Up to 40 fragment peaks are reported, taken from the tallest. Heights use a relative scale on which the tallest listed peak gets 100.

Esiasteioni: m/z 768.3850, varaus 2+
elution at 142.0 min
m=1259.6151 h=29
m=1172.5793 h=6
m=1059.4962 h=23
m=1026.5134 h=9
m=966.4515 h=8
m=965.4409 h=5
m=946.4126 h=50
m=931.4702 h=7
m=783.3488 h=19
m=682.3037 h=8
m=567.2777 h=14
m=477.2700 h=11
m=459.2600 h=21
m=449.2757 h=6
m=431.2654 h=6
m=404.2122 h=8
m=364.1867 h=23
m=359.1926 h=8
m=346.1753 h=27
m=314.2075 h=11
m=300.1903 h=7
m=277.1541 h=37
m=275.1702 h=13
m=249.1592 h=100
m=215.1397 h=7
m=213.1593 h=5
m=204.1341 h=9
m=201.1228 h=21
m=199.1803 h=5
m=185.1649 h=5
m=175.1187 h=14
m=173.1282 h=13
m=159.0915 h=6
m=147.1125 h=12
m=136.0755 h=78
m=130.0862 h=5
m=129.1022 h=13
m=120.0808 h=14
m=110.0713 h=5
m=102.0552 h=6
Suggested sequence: YISLIYTN[+0.9840]YEAGK
Probability correct: 99%
Other contenders: none in contention
Calculated monoisotopic mass: 1534.7555 Da | Bond coverage: 11 of 12 | Protein: Glutathione S-transferase P (GSTP1, P09211) | Protein's organism: Homo sapiens | Observed mass: 1534.755 Da | Stretches of unproven order: Y1-I2
Peak identities:
  102.06 Imm-E
  129.10 y1-H2O
  130.09 y1-NH3
  136.08 Imm-Y
  147.11 y1
  173.13 int(IS-CO)
  201.12 int(IS)
  204.13 y2
  249.16 a2
  275.17 y3
  277.15 b2
  314.21 int(ISL)
  346.18 b3-H2O
  364.19 b3
  404.21 y4
  449.28 a4
  459.26 b4-H2O
  477.27 b4
  567.28 y5
  682.30 y6
  783.35 y7
  946.41 y8
  1059.50 y9
  1172.58 y10
  1259.62 y11

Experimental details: Sampled organism(s): Homo sapiens. Recorded for this sample: material: colorectal tissue, microdissected cells (FFPE); clinical group: adenoma. Peptides were produced with trypsin as the protease. Method used for fragmentation: HCD.